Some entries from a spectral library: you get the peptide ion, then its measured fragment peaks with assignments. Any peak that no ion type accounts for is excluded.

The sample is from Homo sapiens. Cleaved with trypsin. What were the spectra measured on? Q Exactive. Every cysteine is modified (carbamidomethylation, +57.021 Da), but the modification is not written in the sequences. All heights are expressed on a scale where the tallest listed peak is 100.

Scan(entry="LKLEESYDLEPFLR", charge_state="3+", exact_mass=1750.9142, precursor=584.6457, msms=[(158.092, 16, "y1-17"), (175.119, 24, "y1"), (242.186, 5, "b2"), (266.665, 18, "y4(2+)"), (271.176, 6, "y2-17"), (288.203, 9, "y2"), (435.271, 11, "y3"), (515.299, 5, "y4-17"), (532.324, 100, "y4"), (537.278, 14, "b9-18(2+)"), (643.350, 5, "y5-18"), (661.364, 13, "y5"), (774.454, 6, "y6"), (889.481, 8, "y7"), (978.478, 25, "b8"), (1091.569, 6, "b9")])
Estimated confidence: 0.99